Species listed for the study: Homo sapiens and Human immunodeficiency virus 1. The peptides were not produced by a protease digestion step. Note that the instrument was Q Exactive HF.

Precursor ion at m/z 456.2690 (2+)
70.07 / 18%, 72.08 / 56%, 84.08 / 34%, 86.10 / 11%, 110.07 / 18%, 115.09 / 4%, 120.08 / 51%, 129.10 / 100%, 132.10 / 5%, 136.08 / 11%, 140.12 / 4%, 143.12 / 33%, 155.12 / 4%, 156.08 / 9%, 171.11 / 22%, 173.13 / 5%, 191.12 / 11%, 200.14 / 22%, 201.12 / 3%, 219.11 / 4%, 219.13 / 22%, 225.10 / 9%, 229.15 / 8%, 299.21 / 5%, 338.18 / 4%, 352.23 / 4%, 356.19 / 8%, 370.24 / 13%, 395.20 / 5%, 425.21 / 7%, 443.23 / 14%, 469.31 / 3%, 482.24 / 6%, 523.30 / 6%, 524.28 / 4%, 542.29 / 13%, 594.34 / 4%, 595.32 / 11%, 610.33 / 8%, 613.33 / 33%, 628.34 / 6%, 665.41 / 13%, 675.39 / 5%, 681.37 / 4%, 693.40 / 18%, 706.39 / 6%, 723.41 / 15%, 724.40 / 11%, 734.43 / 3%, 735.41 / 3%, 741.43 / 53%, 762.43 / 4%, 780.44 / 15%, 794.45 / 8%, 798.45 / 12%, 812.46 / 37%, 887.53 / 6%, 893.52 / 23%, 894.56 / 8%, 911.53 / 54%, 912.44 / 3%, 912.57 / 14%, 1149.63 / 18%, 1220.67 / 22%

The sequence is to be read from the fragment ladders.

At charge 2+, a precursor m/z of 456.2690 gives a neutral mass of 910.523 Da.

Stepping through the y ions from the C-terminus, beginning from water plus a proton (19.018):
y1 132.10: +113.08 = L/I
y2 219.13: +87.03 = S
y3 356.19: +137.06 = H
y4 443.23: +87.04 = S
y5 542.29: +99.06 = V
y6 613.33: +71.04 = A
y7 741.43: +128.10 = K
y8 812.46: +71.03 = A
What remains between the final y ion and the whole peptide (MH+)? 99.07 = V

Reading from the N-terminal end, the b series starts at a proton (1.007):
b2 171.11: +170.10 = perhaps A + V, or G + L/I (order unknown)
b3 299.21: +128.10 = K
b4 370.24: +71.03 = A
b5 469.31: +99.07 = V
b7 693.40: +224.09 = perhaps H + S (order unknown)
b8 780.44: +87.04 = S
How far from the last b ion to MH+ minus water? 113.08 = L/I

Result: VAKAVSHSL, 910.524 Da (calculated). Caveat: nothing in these steps tells L from I.

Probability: 0.99
Matched peaks:
  72.08 imm. V
  911.53 precursor
  741.43 y7
  812.46 y8
  84.08 imm. K-NH3
  613.33 y6
  143.12 a2
  200.14 int. AK
  171.11 b2
  219.13 y2
  693.40 b7
  110.07 imm. H
  780.44 b8
  723.41 y7-H2O
  443.23 y4
  665.41 a7
  370.24 b4
  542.29 y5
  595.32 y6-H2O
  86.10 imm. L/I
  724.40 y7-NH3
  225.10 int. SH
  356.19 y3
  794.45 y8-H2O
  425.21 y4-H2O
  395.20 int. AVSH
  675.39 b7-H2O
  132.10 y1
  299.21 b3
  338.18 y3-H2O
  524.28 y5-H2O
  762.43 b8-H2O
  352.23 b4-H2O
  469.31 b5
  201.12 y2-H2O